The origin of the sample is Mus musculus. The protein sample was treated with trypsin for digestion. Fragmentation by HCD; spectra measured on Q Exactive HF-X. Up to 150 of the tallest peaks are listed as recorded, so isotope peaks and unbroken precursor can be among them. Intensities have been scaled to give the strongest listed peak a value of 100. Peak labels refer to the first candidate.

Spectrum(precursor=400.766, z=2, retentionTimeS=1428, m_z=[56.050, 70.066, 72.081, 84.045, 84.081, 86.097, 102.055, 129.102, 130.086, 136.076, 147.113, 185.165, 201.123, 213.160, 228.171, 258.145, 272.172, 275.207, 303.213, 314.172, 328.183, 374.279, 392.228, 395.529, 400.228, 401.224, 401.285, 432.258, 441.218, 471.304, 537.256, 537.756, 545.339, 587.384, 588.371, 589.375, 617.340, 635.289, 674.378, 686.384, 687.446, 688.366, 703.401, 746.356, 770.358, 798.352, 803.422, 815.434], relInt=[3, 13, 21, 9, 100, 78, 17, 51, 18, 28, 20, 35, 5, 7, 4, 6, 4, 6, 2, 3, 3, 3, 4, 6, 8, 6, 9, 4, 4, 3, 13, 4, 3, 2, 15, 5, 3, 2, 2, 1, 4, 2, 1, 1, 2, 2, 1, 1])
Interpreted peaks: 147.113 -> y1 | 275.207 -> y2 | 374.279 -> y3 | 588.371 -> y5 | 687.446 -> y6 | 213.160 -> b2 | 328.183 -> b3 | 129.102 -> y1-18 | 130.086 -> y1-17 | 185.165 -> a2 | 228.171 -> internal VK | 314.172 -> internal VDV | 72.081 -> imm. V | 84.081 -> imm. K-17 | 86.097 -> imm. L/I | 589.375 -> y5 M+1
Call: LVDVVKK
Confidence in the match: 0.98
Modifications: none; Elemental formula: C37H69N9O10; Calculated mass: 799.5167 Da; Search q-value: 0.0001; Stretches of unproven order: none
Likely also present: KLSAEELERK, charge 3, m/z 401.56; its peaks: 303.213 -> y2 | 432.258 -> y3 | 545.339 -> y4 | 674.378 -> y5 | 803.422 -> y6